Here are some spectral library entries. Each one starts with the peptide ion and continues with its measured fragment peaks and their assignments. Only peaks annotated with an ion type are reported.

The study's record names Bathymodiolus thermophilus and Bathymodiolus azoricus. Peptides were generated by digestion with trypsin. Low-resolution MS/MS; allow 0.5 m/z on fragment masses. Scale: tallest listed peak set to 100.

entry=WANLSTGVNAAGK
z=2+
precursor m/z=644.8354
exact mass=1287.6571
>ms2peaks
(230.2 4) a2
(258.2 11) b2
(275.3 8) y3
(372.3 24) b3
(373.3 5) b3 isotope
(457.3 18) a4
(460.3 26) y5
(485.3 35) b4
(486.3 10) b4 isotope
(516.4 8) y11^2
(554.2 11) b5-18
(555.3 12) b5-17
(559.4 14) y6
(572.3 16) b5
(573.2 5) b5 isotope
(616.3 40) y7
(617.4 14) y7 isotope
(636.1 86) precursor-18^2
(656.3 10) b6-17
(673.2 4) b6
(717.4 45) y8
(718.4 9) y8 isotope
(786.5 7) y9-18
(804.4 100) y9
(805.4 37) y9 isotope
(917.5 23) y10
(918.5 8) y10 isotope
(997.5 5) b10-17
(1031.5 42) y11
(1032.6 25) y11 isotope
(1102.5 5) y12
$$$$
Probability: 0.99

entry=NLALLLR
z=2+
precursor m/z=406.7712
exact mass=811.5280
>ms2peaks
(175.1 3) y1
(200.1 26) a2
(228.2 29) b2
(281.3 2) b3-18
(288.3 7) y2
(299.3 21) b3
(395.4 2) b4-17
(398.1 22) precursor-18^2
(401.4 13) y3
(402.3 3) y3 isotope
(514.4 21) y4
(515.3 10) y4 isotope
(525.3 12) b5
(526.2 2) b5 isotope
(585.4 100) y5
(586.4 18) y5 isotope
$$$$
Probability: 0.95

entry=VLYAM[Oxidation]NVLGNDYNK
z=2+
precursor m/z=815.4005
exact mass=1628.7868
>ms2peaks
(424.3 11) y3
(447.3 14) b4
(539.2 27) y4
(566.4 12) a5
(653.4 18) y5
(691.4 19) b6-17
(693.3 17) y6-17
(708.5 17) b6
(709.5 80) y12^2
(710.4 100) y6
(711.4 23) y6 isotope
(790.4 32) b7-17
(791.4 14) b7-17 isotope
(806.2 63) precursor-18^2
(823.4 65) y7
(824.5 20) y7 isotope
(920.4 42) b8
(922.6 20) y8
(977.3 17) b9
(1036.5 25) y9
(1037.6 20) y9 isotope
(1091.6 14) b10
(1183.5 35) y10
(1184.5 18) y10 isotope
(1206.6 12) b11
(1254.5 39) y11
(1255.7 22) y11 isotope
(1417.6 19) y12
(1483.7 23) b13
(1484.9 11) b13 isotope
$$$$
Probability: 0.99